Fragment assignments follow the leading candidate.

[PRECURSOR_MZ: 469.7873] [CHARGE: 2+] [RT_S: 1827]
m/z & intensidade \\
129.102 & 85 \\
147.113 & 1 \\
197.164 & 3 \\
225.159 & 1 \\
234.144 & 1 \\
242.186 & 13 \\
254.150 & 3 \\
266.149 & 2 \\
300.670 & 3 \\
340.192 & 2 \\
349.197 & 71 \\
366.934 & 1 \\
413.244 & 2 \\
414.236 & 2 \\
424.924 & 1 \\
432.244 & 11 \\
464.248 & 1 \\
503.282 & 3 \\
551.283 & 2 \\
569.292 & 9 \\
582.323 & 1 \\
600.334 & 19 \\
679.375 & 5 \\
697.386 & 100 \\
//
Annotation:
y(1) 147.113
y(2) 234.144
y(4) 432.244
y(5) 503.282
y(6) 600.334
y(6)++ 300.670
y(7) 697.386
y(7)++ 349.197
y(8)++ 413.244
b(2) 242.186
y(1)-H2O 129.102
y(4)-H2O 414.236
y(6)-H2O 582.323
y(7)-H2O 679.375
y(7)-H2O++ 340.192
b(2)-NH3 225.159
internal PPA 266.149
internal PPAPT 464.248
internal PPAPTS 551.283
ID: IKPPAPTSK
Certainty: near certain
Modifications: none
Molecular formula: C43H75N11O12
Explained intensity: 95%
Cleavages seen: 7 of 8
Protein: E3 ubiquitin-protein ligase UBR4 (UBR4, Q5T4S7)
Species: Homo sapiens
Neutral mass: 937.560 Da

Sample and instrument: Sample from Homo sapiens. Fragmentation = HCD.